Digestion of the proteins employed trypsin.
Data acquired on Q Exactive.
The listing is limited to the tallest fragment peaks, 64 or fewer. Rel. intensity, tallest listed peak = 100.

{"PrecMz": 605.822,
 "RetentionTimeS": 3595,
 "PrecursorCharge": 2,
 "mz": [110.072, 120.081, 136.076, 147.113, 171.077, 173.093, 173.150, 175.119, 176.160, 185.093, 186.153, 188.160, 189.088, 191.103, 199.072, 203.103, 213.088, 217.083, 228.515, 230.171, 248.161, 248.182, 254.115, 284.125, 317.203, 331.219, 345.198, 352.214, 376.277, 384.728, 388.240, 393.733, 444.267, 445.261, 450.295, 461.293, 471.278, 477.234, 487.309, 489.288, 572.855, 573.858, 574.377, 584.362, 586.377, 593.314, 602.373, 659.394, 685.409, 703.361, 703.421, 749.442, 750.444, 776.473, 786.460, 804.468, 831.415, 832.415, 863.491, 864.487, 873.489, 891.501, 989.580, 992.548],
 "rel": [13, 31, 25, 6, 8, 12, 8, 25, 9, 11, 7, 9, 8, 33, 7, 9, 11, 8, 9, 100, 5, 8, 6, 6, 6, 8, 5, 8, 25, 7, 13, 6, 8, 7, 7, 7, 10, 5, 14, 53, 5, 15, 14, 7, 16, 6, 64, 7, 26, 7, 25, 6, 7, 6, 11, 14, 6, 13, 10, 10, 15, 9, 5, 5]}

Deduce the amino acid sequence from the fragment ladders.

The neutral mass of the precursor (m/z 605.822, 2+) is 1209.629 Da.

b ions read from the N-terminal end; the starting point is a proton (1.007):
b1 331.219: +330.212 = T with the terminal +229.16
b2 388.240: +57.021 = G
b3 489.288: +101.048 = T
b4 602.373: +113.085 = L/I
b5 703.421: +101.048 = T
b6 804.468: +101.047 = T
b7 891.501: +87.033 = S
(MH+ - H2O) less the final b ion: 301.13 = a mass that would fit D + W

Together the steps give (+229.16)-TGTLTTS[301.13], with each open stretch written as its mass. Each L may be isoleucine.

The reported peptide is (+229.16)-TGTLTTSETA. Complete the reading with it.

- ETA: calculated 301.127, observed 301.13
Peptide mass: 1209.629 Da (calculated).

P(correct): 99%
Interpreted peaks:
- y2-H2O, 173.093
- y2, 191.103
- tag ion, 230.171
- b1, 331.219
- b2, 388.240
- a3, 461.293
- b3-H2O, 471.278
- b3, 489.288
- a4, 574.377
- b4-H2O, 584.362
- b4, 602.373
- b5-H2O, 685.409
- b5, 703.421
- a6, 776.473
- b6-H2O, 786.460
- b6, 804.468
- b7-H2O, 873.489
- b7, 891.501